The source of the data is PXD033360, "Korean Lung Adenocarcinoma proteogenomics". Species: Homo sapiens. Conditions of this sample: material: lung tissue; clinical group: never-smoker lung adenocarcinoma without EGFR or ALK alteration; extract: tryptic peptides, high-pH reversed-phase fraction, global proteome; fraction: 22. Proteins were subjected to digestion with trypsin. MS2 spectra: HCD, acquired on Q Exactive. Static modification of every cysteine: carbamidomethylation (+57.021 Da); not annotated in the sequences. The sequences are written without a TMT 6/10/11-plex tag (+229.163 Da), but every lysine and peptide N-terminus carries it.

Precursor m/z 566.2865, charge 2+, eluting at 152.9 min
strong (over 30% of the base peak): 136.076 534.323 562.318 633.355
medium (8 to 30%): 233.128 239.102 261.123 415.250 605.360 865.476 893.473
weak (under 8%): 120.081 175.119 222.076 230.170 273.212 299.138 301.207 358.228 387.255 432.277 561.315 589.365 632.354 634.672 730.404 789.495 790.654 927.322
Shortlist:
  AGGFAPYYG 0.99
Error: -1.3 ppm
Matched intensity: 95%
Cleavages seen: 7 of 8
Cleavage: one end was not made by the enzyme
Residues whose order the peaks leave open: Y8-G9
Annotation:
120.081  imm(F)
136.076  imm(Y)
230.170  cleaved tag
233.128  int PY-CO
239.102  y2
261.123  int PY
273.212  a1
301.207  b1
358.228  b2
387.255  a3
415.250  b3
534.323  a4
562.318  b4
605.360  a5
633.355  b5
730.404  b6
865.476  a7
893.473  b7